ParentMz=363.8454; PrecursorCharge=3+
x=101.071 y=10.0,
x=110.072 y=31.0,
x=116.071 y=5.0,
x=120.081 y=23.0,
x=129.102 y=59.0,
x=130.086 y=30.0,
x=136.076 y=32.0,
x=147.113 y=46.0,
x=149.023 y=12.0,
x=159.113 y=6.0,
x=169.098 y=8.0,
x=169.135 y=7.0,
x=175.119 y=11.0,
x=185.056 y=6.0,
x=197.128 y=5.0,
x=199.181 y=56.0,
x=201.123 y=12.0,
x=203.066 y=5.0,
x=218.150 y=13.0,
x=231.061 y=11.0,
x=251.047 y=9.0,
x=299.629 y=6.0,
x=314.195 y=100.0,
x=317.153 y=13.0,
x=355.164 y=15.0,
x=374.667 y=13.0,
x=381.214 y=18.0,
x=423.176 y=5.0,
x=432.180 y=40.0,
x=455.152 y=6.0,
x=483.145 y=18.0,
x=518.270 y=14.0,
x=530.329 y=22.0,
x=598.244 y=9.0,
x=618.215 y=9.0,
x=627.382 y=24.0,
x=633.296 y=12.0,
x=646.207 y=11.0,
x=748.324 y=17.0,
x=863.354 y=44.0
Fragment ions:
y_1: 147.113
y_2: 218.150
y_3: 381.214
y_4: 518.270
y_5: 633.296
y_5(2+): 317.153
y_6: 748.324
y_6(2+): 374.667
y_7: 863.354
y_7(2+): 432.180
b_6(2+): 355.164
y_1-18: 129.102
y_1-17: 130.086
y_2-17: 201.123
y_7-18(2+): 423.176
a_2: 199.181
int DN(deam)-28: 203.066
int DN(deam): 231.061
int DN(deam)DH: 483.145
immonium H: 110.072
immonium Y: 136.076
Putative IDs:
1. LIDN(deam)DHYAK - very strong
Formula: C48H72N12O17
Intensity explained: 64%
Bonds covered: 7 of 8
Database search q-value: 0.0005
Protein: Spectrin alpha chain, erythrocytic 1 (Spta1, P08032)
Residues: 1458-1466
Taxon: Mus musculus

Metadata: Source species: Mus musculus. Recorded for this sample: material: brain. The proteins had been digested by trypsin. Instrument | Q Exactive.